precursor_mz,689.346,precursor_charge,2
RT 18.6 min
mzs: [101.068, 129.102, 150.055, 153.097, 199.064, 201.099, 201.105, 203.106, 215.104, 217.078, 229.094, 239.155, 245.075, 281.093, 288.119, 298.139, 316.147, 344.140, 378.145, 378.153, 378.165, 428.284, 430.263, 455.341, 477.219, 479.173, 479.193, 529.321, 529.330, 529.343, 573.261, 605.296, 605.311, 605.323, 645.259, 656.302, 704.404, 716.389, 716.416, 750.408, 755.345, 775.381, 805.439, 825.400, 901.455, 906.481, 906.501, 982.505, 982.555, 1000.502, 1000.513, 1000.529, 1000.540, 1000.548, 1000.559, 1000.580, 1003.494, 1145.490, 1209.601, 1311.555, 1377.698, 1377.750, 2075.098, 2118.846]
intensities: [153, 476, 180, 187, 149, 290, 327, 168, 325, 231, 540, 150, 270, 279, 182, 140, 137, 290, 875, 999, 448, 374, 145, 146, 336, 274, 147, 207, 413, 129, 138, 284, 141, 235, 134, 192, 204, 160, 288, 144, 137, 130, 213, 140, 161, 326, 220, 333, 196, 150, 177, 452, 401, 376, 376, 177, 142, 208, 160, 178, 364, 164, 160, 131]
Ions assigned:
m/z 101.068: immonium Q
m/z 150.055: y1
m/z 215.104: b2
m/z 281.093: y2
m/z 316.147: a3
m/z 344.140: b3
m/z 378.153: y3
m/z 428.284: int. TVKV
m/z 430.263: int. TTVK
m/z 477.219: y4
m/z 573.261: b5
m/z 605.311: y5
m/z 656.302: b6-H2O
m/z 704.404: y6
m/z 755.345: b7-H2O
m/z 805.439: y7
m/z 901.455: b8
m/z 906.481: y8
m/z 982.505: b9-H2O
m/z 1000.529: b9
Call: VDEQTTVKVPMM (99%)
Elemental formula: C58H100N14O20S2
Calculated monoisotopic mass: 1376.6680 Da
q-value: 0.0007
Protein: Alpha-1-antiproteinase (SERPINA1, P34955)
Residues: 232-243
Observed mass: 1376.677 Da

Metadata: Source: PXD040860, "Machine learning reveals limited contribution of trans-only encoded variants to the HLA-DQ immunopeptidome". The biological source of the sample is Homo sapiens. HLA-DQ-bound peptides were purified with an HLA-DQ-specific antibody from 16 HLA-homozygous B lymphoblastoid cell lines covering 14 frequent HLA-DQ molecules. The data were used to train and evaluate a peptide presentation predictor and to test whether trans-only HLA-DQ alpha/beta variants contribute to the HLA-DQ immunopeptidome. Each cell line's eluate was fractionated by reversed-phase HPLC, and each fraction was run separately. Sample details: run type: fraction series; strain: IHW09060; material: HLA-homozygous B lymphoblastoid cells; medium: RPMI with 15% fetal bovine serum and sodium pyruvate; extract: HLA-DQ-bound peptides (SPVL3 antibody affinity eluate); fraction: RP-HPLC fraction 21. Peptides analyzed as is, no protease digest. The instrument in this experiment was TripleTOF 5600.